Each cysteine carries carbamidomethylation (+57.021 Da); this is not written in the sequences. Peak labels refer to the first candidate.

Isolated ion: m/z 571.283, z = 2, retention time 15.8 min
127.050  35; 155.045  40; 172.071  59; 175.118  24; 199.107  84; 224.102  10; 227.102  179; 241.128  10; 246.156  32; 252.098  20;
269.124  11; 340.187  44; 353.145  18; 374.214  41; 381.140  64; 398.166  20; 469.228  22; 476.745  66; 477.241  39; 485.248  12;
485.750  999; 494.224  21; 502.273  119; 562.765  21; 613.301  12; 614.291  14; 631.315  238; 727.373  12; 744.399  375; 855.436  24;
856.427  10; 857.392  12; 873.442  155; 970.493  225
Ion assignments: 175.118 y1; 246.156 y2; 374.214 y3; 502.273 y4; 631.315 y5; 744.399 y6; 873.442 y7; 970.493 y8; 485.750 y8 2+; 172.071 b2; 269.124 b3; 398.166 b4; 485.248 y4-NH3; 613.301 y5-H2O; 614.291 y5-NH3; 727.373 y6-NH3; 855.436 y7-H2O; 476.745 y8-H2O 2+; 477.241 y8-NH3 2+; 155.045 b2-NH3; 252.098 b3-NH3; 381.140 b4-NH3; 494.224 b5-NH3; 241.128 a3; 562.765 precursor-NH3 2+; 199.107 internal PE-CO; 227.102 internal PE; 340.187 internal PEL; 469.228 internal PELE; 856.427 y7-H2O 13C
Sequences that fit:
1) GNPELEQQAR | 0.99
Formula: C46H76N16O18
Monoisotopic mass: 1140.5523 Da
Explained intensity: 98%
Bonds covered: 8 of 9
Observed mass: 1140.551 Da
Order not fixed by the main ion series: G1-N2

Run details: Conditions of this sample: run type: standard; material: synthetic tryptic peptide pool. Spectra were recorded on Orbitrap Fusion ETD using HCD fragmentation. The sample consists of synthetic peptides.